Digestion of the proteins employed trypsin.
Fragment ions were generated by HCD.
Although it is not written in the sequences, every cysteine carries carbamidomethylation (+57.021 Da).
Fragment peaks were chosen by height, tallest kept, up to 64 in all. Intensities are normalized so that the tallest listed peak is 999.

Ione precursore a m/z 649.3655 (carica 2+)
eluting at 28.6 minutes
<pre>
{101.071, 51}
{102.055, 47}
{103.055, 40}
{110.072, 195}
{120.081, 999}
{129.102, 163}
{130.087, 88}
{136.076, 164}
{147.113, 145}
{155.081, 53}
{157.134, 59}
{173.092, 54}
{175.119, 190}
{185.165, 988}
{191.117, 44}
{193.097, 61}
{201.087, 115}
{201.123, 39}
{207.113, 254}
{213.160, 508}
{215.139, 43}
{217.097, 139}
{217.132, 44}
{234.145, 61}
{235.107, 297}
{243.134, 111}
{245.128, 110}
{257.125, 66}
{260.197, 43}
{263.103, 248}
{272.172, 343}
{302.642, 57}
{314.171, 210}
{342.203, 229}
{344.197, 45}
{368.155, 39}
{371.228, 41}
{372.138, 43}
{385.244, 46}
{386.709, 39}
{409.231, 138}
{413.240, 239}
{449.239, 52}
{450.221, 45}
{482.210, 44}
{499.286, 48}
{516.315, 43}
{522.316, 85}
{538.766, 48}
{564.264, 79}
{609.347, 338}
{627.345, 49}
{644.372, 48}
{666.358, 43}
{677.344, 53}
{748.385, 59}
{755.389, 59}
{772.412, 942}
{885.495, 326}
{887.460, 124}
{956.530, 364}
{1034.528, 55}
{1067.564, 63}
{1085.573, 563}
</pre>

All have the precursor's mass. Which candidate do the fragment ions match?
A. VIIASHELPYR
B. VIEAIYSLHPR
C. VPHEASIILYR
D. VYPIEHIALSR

The answer is B, VIEAIYSLHPR. Matching the b and y ions to the spectrum gives 3 for A, 13 for B, 1 for C and 2 for D.

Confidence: 0.99
Assignments: {"102.055": "immonium E", "110.072": "immonium H", "136.076": "immonium Y", "173.092": "int EA-CO", "175.119": "y(1)", "185.165": "a(2)", "201.087": "int EA", "201.123": "int SL", "213.160": "b(2)", "215.139": "int IE-CO", "243.134": "int IE", "272.172": "y(2)", "314.171": "int IEA", "342.203": "b(3)", "385.244": "a(4)", "386.709": "y(6)(2+)", "409.231": "y(3)", "413.240": "b(4)", "522.316": "y(4)", "609.347": "y(5)", "755.389": "y(6)-NH3", "772.412": "y(6)", "885.495": "y(7)", "956.530": "y(8)", "1067.564": "y(9)-H2O", "1085.573": "y(9)"}